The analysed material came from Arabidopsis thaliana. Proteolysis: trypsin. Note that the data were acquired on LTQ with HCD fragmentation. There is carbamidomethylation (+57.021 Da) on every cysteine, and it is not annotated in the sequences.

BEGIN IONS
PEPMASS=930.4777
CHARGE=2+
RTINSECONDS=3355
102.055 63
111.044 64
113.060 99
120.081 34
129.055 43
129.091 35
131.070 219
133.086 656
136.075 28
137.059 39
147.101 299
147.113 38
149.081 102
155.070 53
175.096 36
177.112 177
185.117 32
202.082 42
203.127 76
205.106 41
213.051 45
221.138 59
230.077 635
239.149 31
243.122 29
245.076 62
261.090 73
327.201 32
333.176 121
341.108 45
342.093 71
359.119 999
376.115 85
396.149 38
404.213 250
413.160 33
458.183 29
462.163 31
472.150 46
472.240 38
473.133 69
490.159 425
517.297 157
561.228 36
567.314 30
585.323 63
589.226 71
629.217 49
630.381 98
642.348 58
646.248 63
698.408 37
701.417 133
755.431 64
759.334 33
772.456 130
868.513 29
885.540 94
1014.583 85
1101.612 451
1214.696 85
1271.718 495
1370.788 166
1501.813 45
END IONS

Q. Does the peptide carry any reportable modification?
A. No modifications to list.

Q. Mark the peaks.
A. imm. E (102.055), y1 (147.113), a2 (202.082), b2-NH3 (213.051), b2 (230.077), internal DE (245.076), internal EM (261.090), y3 (333.176), b3-H2O (341.108), b3-NH3 (342.093), b3 (359.119), internal DEM (376.115), y4 (404.213), a4 (462.163), b4-H2O (472.150), b4-NH3 (473.133), b4 (490.159), y5 (517.297), a5 (561.228), b5 (589.226), b6-NH3 (629.217), y6 (630.381), b6 (646.248), y7 (701.417), y8-NH3 (755.431), b7 (759.334), y8 (772.456), y9-NH3 (868.513), y9 (885.540), y10 (1014.583), y11 (1101.612), y12 (1214.696), y13 (1271.718), y14 (1370.788), y15 (1501.813)

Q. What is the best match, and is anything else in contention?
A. NDEMVGISELAALIAGEK (very high)

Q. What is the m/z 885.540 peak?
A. At m/z 885.540: y9, corresponding to the last 9 residues (LAALIAGEK), charge 1+.

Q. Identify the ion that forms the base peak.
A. The identity of the m/z 359.119 peak is b3: the first 3 residues (NDE), charge 1+.